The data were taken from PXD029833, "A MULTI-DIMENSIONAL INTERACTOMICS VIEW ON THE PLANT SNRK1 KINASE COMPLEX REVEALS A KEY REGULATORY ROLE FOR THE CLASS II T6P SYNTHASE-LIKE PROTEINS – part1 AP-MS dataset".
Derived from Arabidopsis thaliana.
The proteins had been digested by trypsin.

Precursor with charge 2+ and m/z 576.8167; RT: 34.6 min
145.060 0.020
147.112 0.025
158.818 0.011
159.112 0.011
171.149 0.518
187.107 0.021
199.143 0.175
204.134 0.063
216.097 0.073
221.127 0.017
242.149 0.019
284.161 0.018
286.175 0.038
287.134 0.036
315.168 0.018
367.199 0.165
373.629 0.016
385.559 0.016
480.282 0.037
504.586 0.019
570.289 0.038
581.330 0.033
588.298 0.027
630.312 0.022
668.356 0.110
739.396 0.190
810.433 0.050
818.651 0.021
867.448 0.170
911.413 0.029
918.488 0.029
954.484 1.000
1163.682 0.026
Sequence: VVSGAASTLYGK (confidence 99%)
PTMs: none
Chemical formula: C51H85N13O17
Calculated mass: 1151.6186 Da
Error: +0.2 ppm
Matched intensity: 89%
Observed mass: 1151.619 Da
Residues whose order the peaks leave open: none
Identified fragments:
- y10, 954.484
- a2, 171.149
- y7, 739.396
- b2, 199.143
- y9, 867.448
- y3, 367.199
- y6, 668.356
- int. SGA, 216.097
- y2, 204.134
- y8, 810.433
- b3, 286.175
- y4, 480.282
- int. SGAA, 287.134
- y5, 581.330
- y1, 147.112
- y2-NH3, 187.107
- int. SG, 145.060